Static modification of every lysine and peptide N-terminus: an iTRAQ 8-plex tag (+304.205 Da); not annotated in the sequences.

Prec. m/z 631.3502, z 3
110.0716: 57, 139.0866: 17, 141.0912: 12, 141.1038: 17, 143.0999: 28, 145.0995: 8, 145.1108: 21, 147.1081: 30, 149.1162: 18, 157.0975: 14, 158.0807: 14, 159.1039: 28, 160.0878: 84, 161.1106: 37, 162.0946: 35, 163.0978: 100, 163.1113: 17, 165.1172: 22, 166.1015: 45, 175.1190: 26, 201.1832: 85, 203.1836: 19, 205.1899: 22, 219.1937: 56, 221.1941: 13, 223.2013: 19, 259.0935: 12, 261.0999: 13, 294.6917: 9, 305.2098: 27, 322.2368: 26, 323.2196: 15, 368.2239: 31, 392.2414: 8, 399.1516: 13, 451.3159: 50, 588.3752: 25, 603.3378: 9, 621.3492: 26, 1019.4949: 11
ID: SASAPEGDATLHK [0.90]
Mods: only the fixed ones | Molecular formula: C67[13C]14H134N22[15N]2O27 | Calculated mass: 1891.0261 Da | Precursor mass error: +1.4 ppm | Bonds covered: 5 of 12 | Measured neutral mass: 1891.029 Da | Stretches of unproven order: A2-A4, P5-D8, A9-L11
Labelled peaks:
451.3159 → y1+
588.3752 → y2+
294.6917 → y2++
392.2414 → b1+
621.3492 → b4+
1019.4949 → b8+
603.3378 → b4-H2O+
110.0716 → H immonium
305.2098 → tag ion

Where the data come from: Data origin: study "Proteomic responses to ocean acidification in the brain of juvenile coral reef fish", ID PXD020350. Organism of origin: Acanthochromis polyacanthus. Sample conditions: material: whole brain; time: juvenile, 5 weeks old; extract: protein, tryptic peptides, SCX fractionated; mixed channels: control and elevated CO2 (short-term, long-term, inter-generational) for sensitive and tolerant parental phenotypes. The enzyme used for digestion was trypsin. The mass spectrometer used for acquisition was Q Exactive HF.